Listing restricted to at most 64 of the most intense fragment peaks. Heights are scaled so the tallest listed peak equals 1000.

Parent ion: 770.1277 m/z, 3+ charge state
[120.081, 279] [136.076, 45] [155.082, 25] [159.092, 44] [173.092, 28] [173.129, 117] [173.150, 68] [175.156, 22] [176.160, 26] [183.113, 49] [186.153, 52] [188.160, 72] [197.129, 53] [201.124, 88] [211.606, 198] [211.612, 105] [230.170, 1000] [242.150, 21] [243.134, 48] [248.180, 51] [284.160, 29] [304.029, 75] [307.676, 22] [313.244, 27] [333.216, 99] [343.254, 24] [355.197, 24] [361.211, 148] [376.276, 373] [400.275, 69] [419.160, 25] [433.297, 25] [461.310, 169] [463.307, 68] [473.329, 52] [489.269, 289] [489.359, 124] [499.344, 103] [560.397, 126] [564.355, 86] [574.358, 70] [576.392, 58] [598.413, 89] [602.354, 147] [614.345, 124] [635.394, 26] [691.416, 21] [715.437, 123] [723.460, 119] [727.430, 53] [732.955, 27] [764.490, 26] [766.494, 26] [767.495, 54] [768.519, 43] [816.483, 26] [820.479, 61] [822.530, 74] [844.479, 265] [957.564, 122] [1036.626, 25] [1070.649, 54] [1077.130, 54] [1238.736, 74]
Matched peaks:
376.276: y(1) +K[+229.1629]
463.307: y(2) +S
564.355: y(3) +T
461.310: y(4)^2 +K[+229.1629]
1238.736: y(7) +TTD
732.955: y(9)^2 +II
361.211: b(1) +[+229.1629]-M
489.269: b(2) +Q
602.354: b(3) +L
715.437: b(4) +L
844.479: b(5) +E
957.564: b(6) +I
1070.649: b(7) +I
333.216: a(1)
574.358: a(3)
816.483: a(5)
230.170: cleaved tag
Proposed sequence: [+229.1629]-MQLLEIITTDK[+229.1629]TSK[+229.1629]
Conf.: very strong, 99%
Not ruled out: -
Mods: a TMT 6/10/11-plex tag on the N-terminus, a TMT 6/10/11-plex tag on K11 and a TMT 6/10/11-plex tag on K14 | Error: -3.4 ppm | Bond coverage: 11 of 13 | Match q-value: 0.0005 | Precursor neutral mass: 2307.361 Da

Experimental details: The sample derives from Mus musculus. Experimental condition: material: liver. Proteins were cut into peptides with trypsin. The mass spectrometer was Q Exactive HF.